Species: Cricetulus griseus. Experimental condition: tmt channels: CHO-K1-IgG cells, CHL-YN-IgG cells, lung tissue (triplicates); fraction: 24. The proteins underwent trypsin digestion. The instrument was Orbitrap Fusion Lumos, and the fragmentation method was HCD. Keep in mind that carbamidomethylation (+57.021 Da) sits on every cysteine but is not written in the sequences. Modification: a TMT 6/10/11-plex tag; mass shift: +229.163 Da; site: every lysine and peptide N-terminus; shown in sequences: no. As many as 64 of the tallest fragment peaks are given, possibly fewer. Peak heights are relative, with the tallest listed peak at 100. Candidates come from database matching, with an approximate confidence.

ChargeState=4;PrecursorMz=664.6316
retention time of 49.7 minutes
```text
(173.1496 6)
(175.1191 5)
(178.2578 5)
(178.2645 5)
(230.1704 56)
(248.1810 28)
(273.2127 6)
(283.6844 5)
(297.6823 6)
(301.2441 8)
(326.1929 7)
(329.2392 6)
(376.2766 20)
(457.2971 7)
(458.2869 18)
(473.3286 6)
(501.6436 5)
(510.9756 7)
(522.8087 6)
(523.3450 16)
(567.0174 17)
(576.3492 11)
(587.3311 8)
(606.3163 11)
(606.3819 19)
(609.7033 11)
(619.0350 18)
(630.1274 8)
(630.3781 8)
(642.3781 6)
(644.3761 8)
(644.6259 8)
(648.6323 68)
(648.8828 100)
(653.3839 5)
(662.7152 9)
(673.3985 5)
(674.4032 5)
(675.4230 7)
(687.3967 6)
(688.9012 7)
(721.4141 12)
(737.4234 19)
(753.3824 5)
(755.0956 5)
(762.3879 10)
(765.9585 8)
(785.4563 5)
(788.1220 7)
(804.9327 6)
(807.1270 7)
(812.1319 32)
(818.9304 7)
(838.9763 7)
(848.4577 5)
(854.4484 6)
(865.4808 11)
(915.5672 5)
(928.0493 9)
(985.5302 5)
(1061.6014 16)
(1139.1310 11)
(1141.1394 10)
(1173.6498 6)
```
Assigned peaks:
376.2766  y1
523.3450  y2
329.2392  b1
915.5672  b4
458.2869  b4++
522.8087  b5++
1173.6498  b6
587.3311  b6++
765.9585  b7++
510.9756  b7+++
576.3492  b9+++
928.0493  b10++
619.0350  b10+++
662.7152  b11+++
606.3819  y3-CH4SO
737.4234  y4-CH4SO
865.4808  y5-CH4SO
1061.6014  y7-CH4SO
301.2441  a1
648.6323  precursor-CH4SO++++
230.1704  cleaved tag
648.8828  precursor-CH4SO++++ iso1
Top hit: VNKDEEKPVQMM(+15.99)FK
ID confidence: 50%
Other possibilities: VNKDEEKPVQM(+15.99)MFK (prob. 45%)
Same sequence; the site is what is uncertain.
From protein: Serpin B6 (LOC100760352, A0A8C2M7B0)
Residues: 212-225
Taxon: Cricetulus griseus
Measured neutral mass: 2654.497 Da